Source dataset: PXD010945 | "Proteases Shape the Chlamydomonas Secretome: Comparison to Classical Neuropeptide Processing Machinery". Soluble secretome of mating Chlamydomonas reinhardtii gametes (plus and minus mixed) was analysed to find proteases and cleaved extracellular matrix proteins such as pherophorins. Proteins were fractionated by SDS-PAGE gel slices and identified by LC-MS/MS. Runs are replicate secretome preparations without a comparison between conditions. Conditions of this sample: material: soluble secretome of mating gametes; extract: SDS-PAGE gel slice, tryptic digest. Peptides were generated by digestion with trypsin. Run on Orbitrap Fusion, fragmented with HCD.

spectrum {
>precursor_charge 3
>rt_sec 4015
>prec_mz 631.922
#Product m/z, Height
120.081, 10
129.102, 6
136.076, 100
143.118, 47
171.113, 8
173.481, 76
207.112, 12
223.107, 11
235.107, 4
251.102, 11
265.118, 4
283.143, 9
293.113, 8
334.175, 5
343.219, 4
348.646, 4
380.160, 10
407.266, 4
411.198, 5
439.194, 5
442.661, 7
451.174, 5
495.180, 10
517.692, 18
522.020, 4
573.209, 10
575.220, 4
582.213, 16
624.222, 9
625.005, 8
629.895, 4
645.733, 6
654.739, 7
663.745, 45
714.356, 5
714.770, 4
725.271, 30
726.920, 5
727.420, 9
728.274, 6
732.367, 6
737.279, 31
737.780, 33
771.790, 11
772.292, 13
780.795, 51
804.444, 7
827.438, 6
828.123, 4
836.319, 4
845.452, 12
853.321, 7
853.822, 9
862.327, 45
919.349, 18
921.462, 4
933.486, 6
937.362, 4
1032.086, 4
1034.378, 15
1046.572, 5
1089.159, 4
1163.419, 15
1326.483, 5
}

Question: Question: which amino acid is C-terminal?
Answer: Arginine, symbol R.

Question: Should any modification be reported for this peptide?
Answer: Yes, carbamidomethylation on C13 and carbamidomethylation on C14.

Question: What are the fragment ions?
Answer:
- 120.081: imm. F
- 136.076: imm. Y
- 143.118: a2
- 171.113: b2
- 207.112: internal SF-CO
- 223.107: internal YS-CO
- 235.107: internal SF
- 251.102: internal YS
- 265.118: internal YE-CO
- 293.113: internal YE
- 334.175: b3
- 451.174: y7-H2O²⁺
- 495.180: y3
- 517.692: y8²⁺
- 573.209: y9-H2O²⁺
- 575.220: y13³⁺
- 582.213: y9²⁺
- 624.222: y4
- 654.739: y10-H2O²⁺
- 663.745: y10²⁺
- 725.271: y5
- 728.274: y11-H2O²⁺
- 737.279: y11²⁺
- 737.780: y11²⁺ M+1
- 771.790: y12-H2O²⁺
- 772.292: y12-H2O²⁺ M+1
- 780.795: y12²⁺
- 853.321: y13-H2O²⁺
- 853.822: y13-H2O²⁺ M+1
- 862.327: y6
- 919.349: y7
- 1034.378: y8
- 1163.419: y9
- 1326.483: y10

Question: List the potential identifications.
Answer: GLYSFYEDGHTEC[+57.0215]C[+57.0215]R (0.99)